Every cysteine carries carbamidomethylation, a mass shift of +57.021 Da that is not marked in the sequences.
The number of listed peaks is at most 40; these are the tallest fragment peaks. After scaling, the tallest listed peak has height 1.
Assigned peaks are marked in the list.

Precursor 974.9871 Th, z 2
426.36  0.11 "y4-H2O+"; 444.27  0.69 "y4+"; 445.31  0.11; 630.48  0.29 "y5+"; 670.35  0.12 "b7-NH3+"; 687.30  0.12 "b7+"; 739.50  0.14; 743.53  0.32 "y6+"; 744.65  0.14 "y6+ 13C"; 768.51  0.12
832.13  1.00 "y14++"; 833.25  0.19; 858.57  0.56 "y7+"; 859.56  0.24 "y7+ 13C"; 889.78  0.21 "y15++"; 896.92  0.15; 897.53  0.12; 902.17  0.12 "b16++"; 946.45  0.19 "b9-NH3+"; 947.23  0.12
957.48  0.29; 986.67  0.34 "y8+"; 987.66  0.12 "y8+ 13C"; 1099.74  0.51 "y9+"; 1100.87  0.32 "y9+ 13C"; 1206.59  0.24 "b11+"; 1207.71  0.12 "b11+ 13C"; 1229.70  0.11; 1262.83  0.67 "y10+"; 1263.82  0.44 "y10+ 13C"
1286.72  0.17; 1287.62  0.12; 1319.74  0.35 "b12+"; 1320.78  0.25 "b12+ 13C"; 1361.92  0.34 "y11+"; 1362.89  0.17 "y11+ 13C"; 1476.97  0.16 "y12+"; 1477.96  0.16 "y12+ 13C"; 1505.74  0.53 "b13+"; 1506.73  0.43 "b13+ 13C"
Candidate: GNDGEDVYLKDIWPSIK [confident, 99%]
Molecular formula: C88H133N21O29; Monoisotopic mass: 1947.9578 Da; Error: +0.9 ppm; Bond coverage: 12 of 16; Precursor neutral mass: 1947.960 Da; Order not fixed by the main ion series: G1-N2, G4-E5, P14-I16

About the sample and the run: In terms of species, the sample is from Staphylococcus aureus subsp. aureus str. Newman. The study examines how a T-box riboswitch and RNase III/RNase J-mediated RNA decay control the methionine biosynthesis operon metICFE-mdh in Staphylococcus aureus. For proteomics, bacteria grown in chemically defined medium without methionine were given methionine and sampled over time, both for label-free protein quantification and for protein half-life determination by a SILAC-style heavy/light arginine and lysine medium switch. Recorded for this sample: strain: Newman; material: cells; medium: chemically defined medium without methionine; treatment: methionine addition after methionine deprivation; dose: 10 mM methionine. The sample was digested using trypsin. Fragments were measured at unit resolution, so match them within 0.5 m/z.